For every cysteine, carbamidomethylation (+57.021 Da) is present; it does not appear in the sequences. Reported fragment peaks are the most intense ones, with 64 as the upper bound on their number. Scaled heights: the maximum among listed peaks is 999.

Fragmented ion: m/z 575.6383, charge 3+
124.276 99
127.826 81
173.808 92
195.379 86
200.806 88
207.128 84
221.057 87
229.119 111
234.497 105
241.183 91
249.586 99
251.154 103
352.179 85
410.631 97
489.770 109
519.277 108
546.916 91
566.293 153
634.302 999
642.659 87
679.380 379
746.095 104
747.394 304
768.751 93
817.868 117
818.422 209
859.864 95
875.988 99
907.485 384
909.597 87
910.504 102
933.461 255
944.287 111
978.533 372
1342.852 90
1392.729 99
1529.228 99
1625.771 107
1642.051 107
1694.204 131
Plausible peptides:
1. LHVDTLLDALN[Deamidated]NMVR (90%)
2. LHVDTLLDALNN[Deamidated]MVR (5%)
PTMs: deamidation on N11 | Chemical formula: C74H125N21O24S | Calculated mass: 1723.8927 Da | Precursor error: +0.2 ppm | Share of listed intensity explained: 56% | Order not shown by the fragments: L1-H2, V3-T5, N12-R15
Peak annotations (top candidate): 519.277 y4 | 634.302 y5 | 747.394 y6 | 818.422 y7 | 933.461 y8 | 251.154 b2 | 566.293 b5 | 679.380 b6 | 907.485 b8 | 978.533 b9 | 489.770 b9++ | 229.119 internal LD

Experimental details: Taxonomy: Diplonema papillatum. The sample: strain: ATCC 50162; material: cells; medium: ocean salt medium with 1% horse serum and 0.04% yeast extract; time: late exponential phase. Proteins were cut into peptides with trypsin. What were the spectra measured on? LTQ Orbitrap Elite. Fragment peaks have been charge-reduced to 1+ wherever their charge could be determined.